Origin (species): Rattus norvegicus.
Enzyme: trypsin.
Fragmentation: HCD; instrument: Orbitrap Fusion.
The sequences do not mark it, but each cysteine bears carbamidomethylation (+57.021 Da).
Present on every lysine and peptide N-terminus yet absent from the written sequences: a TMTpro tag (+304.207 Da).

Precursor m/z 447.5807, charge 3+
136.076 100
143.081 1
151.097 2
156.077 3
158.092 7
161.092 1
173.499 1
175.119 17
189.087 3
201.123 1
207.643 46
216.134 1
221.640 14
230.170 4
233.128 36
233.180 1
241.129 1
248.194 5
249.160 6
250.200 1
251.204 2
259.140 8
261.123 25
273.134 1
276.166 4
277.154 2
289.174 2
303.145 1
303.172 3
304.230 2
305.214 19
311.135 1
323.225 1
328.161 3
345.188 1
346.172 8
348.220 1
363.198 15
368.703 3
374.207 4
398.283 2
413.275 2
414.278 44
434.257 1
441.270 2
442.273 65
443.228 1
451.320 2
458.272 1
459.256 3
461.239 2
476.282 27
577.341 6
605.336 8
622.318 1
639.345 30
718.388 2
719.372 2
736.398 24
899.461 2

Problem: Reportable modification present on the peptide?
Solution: Negative.

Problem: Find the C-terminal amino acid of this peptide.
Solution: Arginine (R).

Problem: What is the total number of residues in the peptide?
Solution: A total of 8 residues.

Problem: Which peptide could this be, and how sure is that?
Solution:
- HYPYISTR, 99%

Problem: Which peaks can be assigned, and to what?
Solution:
136.076	Y immonium
158.092	y_1-NH3
161.092	ST-CO internal
175.119	y_1
189.087	ST internal
201.123	IS internal
221.640	b_1^2
233.128	YP-CO internal
249.160	YI-CO internal
259.140	y_2-NH3
261.123	YP internal
276.166	y_2
277.154	YI internal
303.172	b_2^2
305.214	cleaved tag
345.188	y_3-H2O
346.172	y_3-NH3
363.198	y_3
368.703	y_6^2
374.207	PYI internal
414.278	a_1
442.273	b_1
458.272	y_4-H2O
459.256	y_4-NH3
461.239	PYIS internal
476.282	y_4
577.341	a_2
605.336	b_2
622.318	y_5-NH3
639.345	y_5
718.388	y_6-H2O
719.372	y_6-NH3
736.398	y_6
899.461	y_7

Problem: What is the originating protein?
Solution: Syntaxin-binding protein 1 (Stxbp1, P61765), residues 498 to 505.

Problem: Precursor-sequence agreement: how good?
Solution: Calc. m/z 447.5809, error -0.5 ppm.

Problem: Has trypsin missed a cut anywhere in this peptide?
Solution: There are none.